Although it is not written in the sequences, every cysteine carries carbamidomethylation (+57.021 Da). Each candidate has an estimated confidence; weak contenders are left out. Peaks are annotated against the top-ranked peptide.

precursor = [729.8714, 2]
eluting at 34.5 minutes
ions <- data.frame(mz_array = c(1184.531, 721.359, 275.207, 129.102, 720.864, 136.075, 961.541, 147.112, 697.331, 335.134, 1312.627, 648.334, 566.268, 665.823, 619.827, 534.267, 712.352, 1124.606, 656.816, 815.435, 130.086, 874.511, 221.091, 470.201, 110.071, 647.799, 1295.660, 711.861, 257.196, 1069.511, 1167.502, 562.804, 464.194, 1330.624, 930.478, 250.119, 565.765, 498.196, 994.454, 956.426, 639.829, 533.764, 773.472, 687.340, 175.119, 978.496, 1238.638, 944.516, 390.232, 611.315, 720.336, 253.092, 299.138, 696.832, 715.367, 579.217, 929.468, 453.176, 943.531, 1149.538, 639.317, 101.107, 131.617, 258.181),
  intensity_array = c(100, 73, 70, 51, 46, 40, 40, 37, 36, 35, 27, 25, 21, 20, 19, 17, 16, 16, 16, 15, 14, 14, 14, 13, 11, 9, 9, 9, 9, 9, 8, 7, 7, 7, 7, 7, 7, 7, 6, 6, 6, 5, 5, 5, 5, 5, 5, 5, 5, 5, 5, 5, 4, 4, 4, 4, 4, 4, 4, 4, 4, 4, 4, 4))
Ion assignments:
  147.112 y1
  275.207 y2
  390.232 y3
  773.472 y6
  874.511 y7
  961.541 y8
  1124.606 y9
  562.804 y9^2
  1238.638 y10
  619.827 y10^2
  1295.660 y11
  648.334 y11^2
  221.091 b2
  335.134 b3
  498.196 b4
  956.426 b8
  1069.511 b9
  1184.531 b10
  1312.627 b11
  656.816 b11^2
  129.102 y1-H2O
  130.086 y1-NH3
  257.196 y2-H2O
  258.181 y2-NH3
  943.531 y8-H2O
  944.516 y8-NH3
  611.315 y10-NH3^2
  639.829 y11-NH3^2
  470.201 b8-NH3^2
  1167.502 b10-NH3
  720.864 p-H2O^2
  721.359 p-NH3^2
  101.107 imm K
  136.075 imm Y
Rank 1: YGNYSTNRLDKK
Match probability: 99%
Elemental formula: C63H99N19O21
Calculated monoisotopic mass: 1457.7263 Da

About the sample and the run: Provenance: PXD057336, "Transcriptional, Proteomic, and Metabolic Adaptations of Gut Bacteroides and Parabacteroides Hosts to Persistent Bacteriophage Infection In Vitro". Proteins were proteolysed with trypsin. Fragmentation: HCD; instrument: Orbitrap Exploris 480.